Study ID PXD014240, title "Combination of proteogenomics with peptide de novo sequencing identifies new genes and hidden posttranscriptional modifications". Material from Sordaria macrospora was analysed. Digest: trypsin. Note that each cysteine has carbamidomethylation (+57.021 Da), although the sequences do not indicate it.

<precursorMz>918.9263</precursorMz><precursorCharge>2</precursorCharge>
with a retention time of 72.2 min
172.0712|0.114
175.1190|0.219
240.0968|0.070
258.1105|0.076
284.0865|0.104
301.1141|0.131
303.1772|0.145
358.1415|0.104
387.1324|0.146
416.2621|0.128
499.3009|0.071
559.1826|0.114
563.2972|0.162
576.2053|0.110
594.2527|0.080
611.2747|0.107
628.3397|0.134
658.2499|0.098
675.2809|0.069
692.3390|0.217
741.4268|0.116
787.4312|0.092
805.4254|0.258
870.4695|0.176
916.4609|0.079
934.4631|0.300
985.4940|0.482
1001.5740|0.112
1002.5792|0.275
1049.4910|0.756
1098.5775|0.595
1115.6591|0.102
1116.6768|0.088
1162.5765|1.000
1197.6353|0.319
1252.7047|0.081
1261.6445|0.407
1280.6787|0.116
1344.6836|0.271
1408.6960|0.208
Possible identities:
1. GNEQM(ox)VLDELEM(ox)LQR: 99%
PTMs: oxidation on M5 and oxidation on M12; Molecular formula: C74H125N21O29S2; Calculated mass: 1835.8393 Da; Precursor mass error: -0.7 ppm; Explained intensity: 79%; Backbone bonds with an ion: 12 of 14; Species: Sordaria macrospora; Precursor neutral mass: 1835.838 Da; Order not fixed by the main ion series: G1-N2, Q4-M5
Fragment assignments:
172.0712|0.114 (b2)
175.1190|0.219 (y1)
240.0968|0.070 (internal EQ-H2O)
258.1105|0.076 (internal EQ)
284.0865|0.104 (b3-NH3)
301.1141|0.131 (b3)
303.1772|0.145 (y2)
358.1415|0.104 (unknown)
387.1324|0.146 (unknown)
416.2621|0.128 (y3)
499.3009|0.071 (y4-CH4SO)
559.1826|0.114 (b5-NH3)
563.2972|0.162 (y4)
576.2053|0.110 (b5)
594.2527|0.080 (unknown)
611.2747|0.107 (b6-CH4SO)
628.3397|0.134 (y5-CH4SO)
658.2499|0.098 (b6-NH3)
675.2809|0.069 (b6)
692.3390|0.217 (y5)
741.4268|0.116 (y6-CH4SO)
787.4312|0.092 (unknown)
805.4254|0.258 (y6)
870.4695|0.176 (y7-CH4SO)
916.4609|0.079 (y7-H2O)
934.4631|0.300 (y7)
985.4940|0.482 (y8-CH4SO)
1001.5740|0.112 (unknown)
1002.5792|0.275 (unknown)
1049.4910|0.756 (y8)
1098.5775|0.595 (y9-CH4SO)
1115.6591|0.102 (unknown)
1116.6768|0.088 (unknown)
1162.5765|1.000 (y9)
1197.6353|0.319 (unknown)
1252.7047|0.081 (unknown)
1261.6445|0.407 (y10)
1280.6787|0.116 (unknown)
1344.6836|0.271 (y11-CH4SO)
1408.6960|0.208 (unknown)